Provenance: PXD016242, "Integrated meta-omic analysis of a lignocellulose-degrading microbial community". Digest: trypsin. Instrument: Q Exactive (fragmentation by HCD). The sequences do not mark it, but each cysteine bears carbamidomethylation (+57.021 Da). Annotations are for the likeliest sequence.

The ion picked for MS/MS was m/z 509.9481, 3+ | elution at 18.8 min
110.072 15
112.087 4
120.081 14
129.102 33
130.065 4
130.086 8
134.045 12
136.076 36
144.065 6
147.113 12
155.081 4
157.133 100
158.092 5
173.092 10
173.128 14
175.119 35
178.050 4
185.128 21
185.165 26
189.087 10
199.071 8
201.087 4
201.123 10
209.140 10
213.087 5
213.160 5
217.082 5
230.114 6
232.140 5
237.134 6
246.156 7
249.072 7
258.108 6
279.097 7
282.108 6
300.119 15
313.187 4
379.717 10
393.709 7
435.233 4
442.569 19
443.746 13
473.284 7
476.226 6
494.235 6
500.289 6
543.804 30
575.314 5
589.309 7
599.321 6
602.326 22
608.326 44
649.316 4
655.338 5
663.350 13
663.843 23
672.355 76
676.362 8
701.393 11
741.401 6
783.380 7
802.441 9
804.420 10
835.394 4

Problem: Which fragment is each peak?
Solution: 112.087 -> imm R-NH3, 157.133 -> a2, 158.092 -> y1-NH3, 173.128 -> internal-SL-CO, 175.119 -> y1, 185.128 -> b2, 189.087 -> internal-ES-CO, 199.071 -> internal-ES-H2O, 201.123 -> internal-SL, 217.082 -> internal-ES, 230.114 -> internal-QE-CO, 258.108 -> internal-QE, 313.187 -> b3, 379.717 -> y6++, 435.233 -> y7-NH3++, 443.746 -> y7++, 500.289 -> y8++, 543.804 -> y9++, 599.321 -> y10-H2O++, 608.326 -> y10++, 663.350 -> y11-H2O++, 663.843 -> y11-NH3++, 672.355 -> y11++, 741.401 -> y6-NH3

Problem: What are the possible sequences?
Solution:
#1 AIQESLQANRIER, probability 0.99

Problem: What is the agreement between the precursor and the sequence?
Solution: The calculated m/z is 509.9461, so the error is +3.9 ppm.

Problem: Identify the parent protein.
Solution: Homoserine dehydrogenase (hom, L7VKY5, Thermoclostridium stercorarium), residues 141 to 153.

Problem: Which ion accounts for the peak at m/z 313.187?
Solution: That's b3 at m/z 313.187, in other words the first 3 residues (AIQ), charge 1+.